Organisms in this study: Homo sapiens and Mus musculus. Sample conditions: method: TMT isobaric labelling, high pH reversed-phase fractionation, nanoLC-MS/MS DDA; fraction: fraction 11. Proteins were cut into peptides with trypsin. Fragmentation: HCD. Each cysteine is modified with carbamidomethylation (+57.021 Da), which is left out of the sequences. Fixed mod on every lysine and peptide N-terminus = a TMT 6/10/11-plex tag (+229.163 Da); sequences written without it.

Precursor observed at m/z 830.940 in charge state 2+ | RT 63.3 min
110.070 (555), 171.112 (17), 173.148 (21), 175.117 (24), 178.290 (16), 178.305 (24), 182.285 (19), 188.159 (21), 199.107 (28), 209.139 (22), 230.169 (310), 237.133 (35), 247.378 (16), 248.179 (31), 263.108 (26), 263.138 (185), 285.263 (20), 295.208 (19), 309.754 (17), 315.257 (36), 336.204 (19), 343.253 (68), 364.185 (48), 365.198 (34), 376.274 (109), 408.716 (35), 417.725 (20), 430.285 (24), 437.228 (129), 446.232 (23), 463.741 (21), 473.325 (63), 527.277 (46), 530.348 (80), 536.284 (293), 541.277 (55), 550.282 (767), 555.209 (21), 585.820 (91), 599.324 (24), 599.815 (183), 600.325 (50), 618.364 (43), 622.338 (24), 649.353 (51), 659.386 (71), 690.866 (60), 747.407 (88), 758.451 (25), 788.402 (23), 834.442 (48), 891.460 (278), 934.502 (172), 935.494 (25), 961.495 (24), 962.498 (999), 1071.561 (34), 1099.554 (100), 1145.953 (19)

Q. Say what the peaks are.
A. 263.138 = y2 +PF | 364.185 = y3 +T | 343.253 = b1 +L | 430.285 = b2 +S | 618.364 = b4 +ST | 747.407 = b5 +E | 834.442 = b6 +S | 891.460 = b7 +G | 962.498 = b8 +A | 1099.554 = b9 +H | 550.282 = b9^2 | 599.815 = b10^2 +V | 649.353 = b11^2 +V | 541.277 = b9-18^2 | 690.866 = b12-18^2 | 315.257 = a1 | 934.502 = a8 | 1071.561 = a9 | 171.112 = int(TP-28) | 199.107 = int(TP) | 209.139 = int(HV-28) | 237.133 = int(HV) | 336.204 = int(HVV) | 110.070 = Imm-H | 230.169 = intact tag

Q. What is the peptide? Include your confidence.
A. LSSTESGAHVVTPF (99%)